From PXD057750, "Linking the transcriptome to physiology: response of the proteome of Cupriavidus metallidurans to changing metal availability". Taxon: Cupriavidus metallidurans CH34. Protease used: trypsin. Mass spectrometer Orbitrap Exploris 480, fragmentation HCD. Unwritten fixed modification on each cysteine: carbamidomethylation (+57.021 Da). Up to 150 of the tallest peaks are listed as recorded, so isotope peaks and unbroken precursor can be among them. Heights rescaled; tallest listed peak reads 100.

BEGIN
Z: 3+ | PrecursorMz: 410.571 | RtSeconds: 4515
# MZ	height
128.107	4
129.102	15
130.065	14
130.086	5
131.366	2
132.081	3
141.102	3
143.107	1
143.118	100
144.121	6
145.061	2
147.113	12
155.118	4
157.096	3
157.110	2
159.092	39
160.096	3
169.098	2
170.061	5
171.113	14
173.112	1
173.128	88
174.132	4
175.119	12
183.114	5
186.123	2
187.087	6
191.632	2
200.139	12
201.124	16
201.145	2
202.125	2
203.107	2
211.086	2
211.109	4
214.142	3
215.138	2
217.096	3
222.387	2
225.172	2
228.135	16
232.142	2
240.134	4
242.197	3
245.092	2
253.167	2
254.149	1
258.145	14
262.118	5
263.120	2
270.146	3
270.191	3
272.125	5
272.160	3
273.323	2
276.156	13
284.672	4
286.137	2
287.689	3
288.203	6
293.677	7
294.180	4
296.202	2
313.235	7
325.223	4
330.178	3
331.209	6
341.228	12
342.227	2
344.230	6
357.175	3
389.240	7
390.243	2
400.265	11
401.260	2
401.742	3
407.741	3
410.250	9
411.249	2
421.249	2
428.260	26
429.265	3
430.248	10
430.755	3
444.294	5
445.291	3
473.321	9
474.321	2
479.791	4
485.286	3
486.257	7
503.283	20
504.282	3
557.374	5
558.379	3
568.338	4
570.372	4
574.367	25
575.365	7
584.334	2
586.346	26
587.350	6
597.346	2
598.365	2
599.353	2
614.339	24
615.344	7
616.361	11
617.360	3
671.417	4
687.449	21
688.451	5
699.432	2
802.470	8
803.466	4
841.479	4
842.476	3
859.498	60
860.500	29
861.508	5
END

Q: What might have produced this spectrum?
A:
- RLASWLNLEK - firm

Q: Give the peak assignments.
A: 129.102 [y1-H2O]; 130.086 [y1-NH3]; 147.113 [y1]; 159.092 [imm W]; 160.096 [imm W iso1]; 242.197 [a2]; 253.167 [b2-NH3]; 254.149 [int(LAS-H2O)]; 258.145 [y2-H2O]; 270.191 [b2]; 272.160 [int(LAS)]; 276.156 [y2]; 313.235 [a3]; 341.228 [b3]; 357.175 [int(NLE)]; 389.240 [y3]; 390.243 [y3 iso1]; 400.265 [a4]; 428.260 [b4]; 429.265 [b4 iso1]; 486.257 [y4-NH3]; 503.283 [y4]; 504.282 [y4 iso1]; 586.346 [a5]; 598.365 [y5-H2O]; 614.339 [b5]; 615.344 [b5 iso1]; 616.361 [y5]; 617.360 [y5 iso1]; 841.479 [b7]; 842.476 [b7 iso1]
Probable second peptide in the scan: FNLLVGR, 2+, precursor 409.75. Ions: 175.119 [y1]; 232.142 [y2]; 262.118 [b2]; 331.209 [y3]; 444.294 [y4]; 557.374 [y5]; 587.350 [b5]; 671.417 [y6]